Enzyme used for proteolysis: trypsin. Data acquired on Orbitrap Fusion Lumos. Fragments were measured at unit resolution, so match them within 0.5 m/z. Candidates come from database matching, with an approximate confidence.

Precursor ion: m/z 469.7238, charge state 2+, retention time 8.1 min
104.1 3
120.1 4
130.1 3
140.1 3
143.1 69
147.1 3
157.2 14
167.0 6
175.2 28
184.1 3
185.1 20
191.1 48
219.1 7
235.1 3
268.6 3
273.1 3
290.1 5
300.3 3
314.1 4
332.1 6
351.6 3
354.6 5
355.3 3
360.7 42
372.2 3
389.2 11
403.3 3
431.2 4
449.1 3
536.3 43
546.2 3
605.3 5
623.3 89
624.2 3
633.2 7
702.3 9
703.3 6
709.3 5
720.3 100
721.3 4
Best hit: SMPSFVDR
Reliability: 99%
Alternative assignments: n/a
Modified residues: none
Elemental formula: C40H63N11O13S
Intensity explained: 72%
Backbone bonds with an ion: 6 of 7
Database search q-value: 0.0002
Fragment annotation: imm M 104.1, imm F 120.1, y1-H2O 157.2, y1 175.2, a2 191.1, b2 219.1, y4^2 268.6, y2-NH3 273.1, y2 290.1, y6^2 360.7, y3-NH3 372.2, y3 389.2, b4 403.3, y4 536.3, y5-H2O 605.3, y5 623.3, y5 M+1 624.2, y6-H2O 702.3, y6 720.3, y6 M+1 721.3